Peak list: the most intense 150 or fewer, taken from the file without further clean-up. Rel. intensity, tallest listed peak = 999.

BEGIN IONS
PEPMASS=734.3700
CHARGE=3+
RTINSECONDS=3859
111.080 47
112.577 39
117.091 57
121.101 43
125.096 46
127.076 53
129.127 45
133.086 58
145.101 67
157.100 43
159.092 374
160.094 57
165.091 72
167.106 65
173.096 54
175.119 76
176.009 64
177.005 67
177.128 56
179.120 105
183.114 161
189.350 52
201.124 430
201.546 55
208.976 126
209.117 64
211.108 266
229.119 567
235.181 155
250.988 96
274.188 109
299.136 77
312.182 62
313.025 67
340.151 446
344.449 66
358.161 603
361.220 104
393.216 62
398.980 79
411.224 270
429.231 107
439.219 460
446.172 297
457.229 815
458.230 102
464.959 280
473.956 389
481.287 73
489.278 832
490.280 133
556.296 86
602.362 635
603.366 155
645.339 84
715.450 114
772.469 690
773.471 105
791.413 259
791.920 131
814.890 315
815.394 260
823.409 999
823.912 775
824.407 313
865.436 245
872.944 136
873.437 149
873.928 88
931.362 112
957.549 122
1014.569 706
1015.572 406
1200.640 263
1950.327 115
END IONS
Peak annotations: imm. W (159.092), imm. W+i (160.094), y(1) (175.119), a(2) (201.124), b(2)-18 (211.108), b(2) (229.119), y(2) (274.188), internal PSN (299.136), b(3)-18 (340.151), b(3) (358.161), y(3) (361.220), b(4)-18 (439.219), internal PSNM[Oxidation] (446.172), b(4) (457.229), b(4)+i (458.230), y(5) (489.278), y(5)+i (490.280), b(5) (556.296), y(6) (602.362), y(6)+i (603.366), y(7) (715.450), y(8) (772.469), y(8)+i (773.471), y(16)-64^2 (791.413), y(16)-64^2+i (791.920), y(16)-17^2 (814.890), y(16)-17^2+i (815.394), y(16)^2 (823.409), y(16)^2+i (823.912), y(16)^2+2i (824.407), y(17)^2 (872.944), y(10) (957.549), y(11) (1014.569), y(11)+i (1015.572), y(12) (1200.640)
Best match: EVEVVPSNM[Oxidation]WGGQGLLGASVR
How sure: confident, 99%
Other candidates: none
Modifications: oxidation on M9
Molecular formula: C95H153N27O31S
Precursor error: -2.9 ppm
Share of listed intensity explained: 76%
Bond coverage: 14 of 20
Protein match: Golgi reassembly-stacking protein 1 (GORASP1, Q9BQQ3)
Location: 81-101
Organism: Homo sapiens
Residues whose order the peaks leave open: E1-V2, P6-M9, G12-Q13, G17-A18

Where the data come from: Sample species: Homo sapiens. Digestion was done with trypsin. For these spectra the fragmentation method was HCD.